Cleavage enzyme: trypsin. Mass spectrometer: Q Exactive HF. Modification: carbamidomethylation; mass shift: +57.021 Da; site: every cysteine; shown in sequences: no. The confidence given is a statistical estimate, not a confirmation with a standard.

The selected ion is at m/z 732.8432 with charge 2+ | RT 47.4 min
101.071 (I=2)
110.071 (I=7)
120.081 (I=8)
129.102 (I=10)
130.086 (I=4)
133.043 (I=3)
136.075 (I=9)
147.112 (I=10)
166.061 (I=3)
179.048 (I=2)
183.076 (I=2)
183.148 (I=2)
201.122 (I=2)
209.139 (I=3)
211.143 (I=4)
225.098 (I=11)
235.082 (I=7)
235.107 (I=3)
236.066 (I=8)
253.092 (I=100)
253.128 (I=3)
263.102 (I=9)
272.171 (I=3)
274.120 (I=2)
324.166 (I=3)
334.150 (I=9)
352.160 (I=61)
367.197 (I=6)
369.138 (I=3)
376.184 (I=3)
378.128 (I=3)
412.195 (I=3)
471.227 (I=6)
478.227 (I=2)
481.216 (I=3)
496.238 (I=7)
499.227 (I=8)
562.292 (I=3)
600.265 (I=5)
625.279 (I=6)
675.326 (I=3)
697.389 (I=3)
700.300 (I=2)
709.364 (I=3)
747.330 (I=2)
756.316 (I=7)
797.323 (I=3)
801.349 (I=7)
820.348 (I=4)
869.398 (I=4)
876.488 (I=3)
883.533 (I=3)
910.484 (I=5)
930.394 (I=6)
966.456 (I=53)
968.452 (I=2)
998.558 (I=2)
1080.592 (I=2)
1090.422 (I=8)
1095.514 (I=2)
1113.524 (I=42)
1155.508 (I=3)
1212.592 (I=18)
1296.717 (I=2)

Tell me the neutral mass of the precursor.
1463.672 Da, found by subtracting 1.00728 from the m/z and multiplying the difference by 2.

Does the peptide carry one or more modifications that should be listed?
Modifications to report: none.

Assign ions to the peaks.
110.071 is immonium H | 120.081 is immonium F | 129.102 is y1-H2O | 130.086 is y1-NH3 | 136.075 is immonium Y | 147.112 is y1 | 183.148 is int(PL-CO) | 211.143 is int(PL) | 225.098 is a2 | 235.082 is b2-H2O | 253.092 is b2 | 324.166 is a3 | 334.150 is b3-H2O | 352.160 is b3 | 367.197 is y3 | 471.227 is int(PLME) | 478.227 is y4-H2O | 481.216 is b4-H2O | 496.238 is y4 | 499.227 is b4 | 600.265 is int(PLMEE) | 625.279 is y5 | 675.326 is y11²⁺ | 709.364 is b6 | 756.316 is y6 | 869.398 is y7 | 966.456 is y8 | 1095.514 is y9-H2O | 1113.524 is y9 | 1155.508 is b10 | 1212.592 is y10

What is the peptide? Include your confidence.
DHVFPLMEEGYK
Match confidence: very high, 99%
Other possibilities: -

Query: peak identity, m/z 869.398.
The ion observed at m/z 869.398 is y7. It represents the last 7 residues (LMEEGYK), charge 1+.

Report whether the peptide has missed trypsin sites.
No missed cleavages.